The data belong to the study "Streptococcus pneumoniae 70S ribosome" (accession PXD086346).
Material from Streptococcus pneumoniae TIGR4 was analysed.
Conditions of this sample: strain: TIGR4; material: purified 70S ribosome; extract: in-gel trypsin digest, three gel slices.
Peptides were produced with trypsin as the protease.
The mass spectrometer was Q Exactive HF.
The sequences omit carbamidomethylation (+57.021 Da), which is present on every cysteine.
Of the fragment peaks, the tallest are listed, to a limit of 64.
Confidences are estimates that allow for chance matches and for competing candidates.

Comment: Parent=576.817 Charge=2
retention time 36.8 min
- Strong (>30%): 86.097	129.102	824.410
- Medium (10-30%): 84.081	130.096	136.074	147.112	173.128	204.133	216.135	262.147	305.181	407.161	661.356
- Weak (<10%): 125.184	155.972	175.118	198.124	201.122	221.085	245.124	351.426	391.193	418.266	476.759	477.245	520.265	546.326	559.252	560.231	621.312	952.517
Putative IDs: {"ISKYDQLTGK": "high"}
Chemical formula: C51H85N13O17; Explained intensity: 75%; Bond coverage: 9 of 9; Species: Streptococcus pneumoniae; Observed mass: 1151.619 Da; Residues the ladder does not order: none
Assigned peaks: 84.08: K-NH3 immonium; 86.10: L/I immonium; 129.10: y1-H2O; 136.07: Y immonium; 147.11: y1; 173.13: a2; 198.12: int SK-H2O; 201.12: b2; 204.13: y2; 216.14: int SK; 305.18: y3; 418.27: y4; 476.76: y8++; 520.27: y9++; 546.33: y5; 661.36: y6; 824.41: y7; 952.52: y8